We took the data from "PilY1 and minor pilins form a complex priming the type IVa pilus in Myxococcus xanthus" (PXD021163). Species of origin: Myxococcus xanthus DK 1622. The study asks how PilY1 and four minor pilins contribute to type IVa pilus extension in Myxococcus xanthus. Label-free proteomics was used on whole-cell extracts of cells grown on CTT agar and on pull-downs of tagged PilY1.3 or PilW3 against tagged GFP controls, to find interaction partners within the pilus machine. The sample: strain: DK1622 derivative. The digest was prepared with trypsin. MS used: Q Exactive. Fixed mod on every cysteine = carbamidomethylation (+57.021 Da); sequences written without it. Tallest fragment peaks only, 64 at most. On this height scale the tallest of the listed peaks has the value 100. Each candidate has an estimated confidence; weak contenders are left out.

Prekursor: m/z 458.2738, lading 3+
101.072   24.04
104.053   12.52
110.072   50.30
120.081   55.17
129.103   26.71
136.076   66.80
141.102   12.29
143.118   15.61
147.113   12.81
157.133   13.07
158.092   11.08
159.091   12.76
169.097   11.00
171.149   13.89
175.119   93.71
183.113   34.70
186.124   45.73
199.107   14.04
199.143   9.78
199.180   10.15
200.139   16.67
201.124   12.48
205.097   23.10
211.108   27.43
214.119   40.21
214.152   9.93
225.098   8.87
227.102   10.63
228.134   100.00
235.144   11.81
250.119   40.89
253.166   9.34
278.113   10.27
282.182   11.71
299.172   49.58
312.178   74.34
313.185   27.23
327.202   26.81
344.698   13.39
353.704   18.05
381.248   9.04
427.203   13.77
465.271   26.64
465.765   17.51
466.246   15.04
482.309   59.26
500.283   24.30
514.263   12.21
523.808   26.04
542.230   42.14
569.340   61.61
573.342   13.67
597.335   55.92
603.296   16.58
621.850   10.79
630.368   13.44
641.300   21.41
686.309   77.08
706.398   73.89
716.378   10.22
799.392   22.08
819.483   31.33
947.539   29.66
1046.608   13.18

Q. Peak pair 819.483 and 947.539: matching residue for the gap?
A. gap=128.056; residue=glutamine (Q); residue mass=128.059

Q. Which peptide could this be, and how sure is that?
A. INVVQIHSPPLR - 99%

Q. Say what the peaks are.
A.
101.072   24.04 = imm. Q
104.053   12.52 = ?
110.072   50.30 = imm. H
120.081   55.17 = ?
129.103   26.71 = ?
136.076   66.80 = ?
141.102   12.29 = ?
143.118   15.61 = ?
147.113   12.81 = ?
157.133   13.07 = ?
158.092   11.08 = y1-NH3
159.091   12.76 = ?
169.097   11.00 = ?
171.149   13.89 = int(VV-CO)
175.119   93.71 = y1
183.113   34.70 = ?
186.124   45.73 = int(NV-CO)
199.107   14.04 = ?
199.143   9.78 = int(VV)
199.180   10.15 = ?
200.139   16.67 = a2
201.124   12.48 = ?
205.097   23.10 = ?
211.108   27.43 = b2-NH3
214.119   40.21 = int(NV)
214.152   9.93 = ?
225.098   8.87 = int(HS)
227.102   10.63 = ?
228.134   100.00 = b2
235.144   11.81 = ?
250.119   40.89 = ?
253.166   9.34 = ?
278.113   10.27 = ?
282.182   11.71 = ?
299.172   49.58 = ?
312.178   74.34 = ?
313.185   27.23 = int(NVV)
327.202   26.81 = b3
344.698   13.39 = y6-H2O^2+
353.704   18.05 = y6^2+
381.248   9.04 = ?
427.203   13.77 = ?
465.271   26.64 = y8-H2O^2+
465.765   17.51 = y8-NH3^2+
466.246   15.04 = ?
482.309   59.26 = y4
500.283   24.30 = ?
514.263   12.21 = ?
523.808   26.04 = y9^2+
542.230   42.14 = ?
569.340   61.61 = y5
573.342   13.67 = y10^2+
597.335   55.92 = ?
603.296   16.58 = ?
621.850   10.79 = y11-NH3^2+
630.368   13.44 = y11^2+
641.300   21.41 = ?
686.309   77.08 = ?
706.398   73.89 = y6
716.378   10.22 = ?
799.392   22.08 = ?
819.483   31.33 = y7
947.539   29.66 = y8
1046.608   13.18 = y9

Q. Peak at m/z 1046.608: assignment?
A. At m/z 1046.608: y9, corresponding to the last 9 residues (VQIHSPPLR), charge 1+.